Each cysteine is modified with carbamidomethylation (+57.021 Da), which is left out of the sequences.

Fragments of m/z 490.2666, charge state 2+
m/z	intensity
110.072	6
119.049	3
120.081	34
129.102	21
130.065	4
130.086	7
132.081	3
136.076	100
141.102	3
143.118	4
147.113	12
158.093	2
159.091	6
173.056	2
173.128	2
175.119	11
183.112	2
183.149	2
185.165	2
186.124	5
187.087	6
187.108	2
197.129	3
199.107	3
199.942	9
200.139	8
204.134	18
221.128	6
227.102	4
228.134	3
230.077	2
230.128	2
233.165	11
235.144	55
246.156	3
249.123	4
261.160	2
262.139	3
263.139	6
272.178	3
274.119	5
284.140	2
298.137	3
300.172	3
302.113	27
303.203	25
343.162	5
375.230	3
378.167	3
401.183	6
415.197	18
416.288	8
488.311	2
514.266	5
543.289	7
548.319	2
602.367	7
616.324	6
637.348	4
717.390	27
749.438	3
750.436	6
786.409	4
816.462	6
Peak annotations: 129.102 y1-18, 130.086 y1-17, 136.076 imm(Y), 147.113 y1, 159.091 imm(W), 186.124 y2-18, 187.108 y2-17, 204.134 y2, 235.144 a2, 263.139 b2, 272.178 int(WI-28), 274.119 int(DW-28), 300.172 int(WI), 302.113 int(DW), 303.203 y3, 378.167 b3, 401.183 int(VDW), 415.197 int(DWI), 416.288 y4, 514.266 int(VDWI), 602.367 y5, 717.390 y6, 816.462 y7
Possible sequences:
- YVDWIVGK, probability 0.99
Molecular formula: C48H70N10O12 | Monoisotopic mass: 978.5175 Da | Precursor mass error: +1.2 ppm | Bonds covered: 7 of 7 | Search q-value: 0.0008 | Stretches of unproven order: none

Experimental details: The sample comes from Tenebrio molitor. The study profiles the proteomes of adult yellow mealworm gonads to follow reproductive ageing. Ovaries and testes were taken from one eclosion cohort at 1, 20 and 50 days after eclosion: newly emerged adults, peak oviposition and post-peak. Digested with trypsin. The mass spectrometer used was Q Exactive HF, with HCD as the fragmentation method.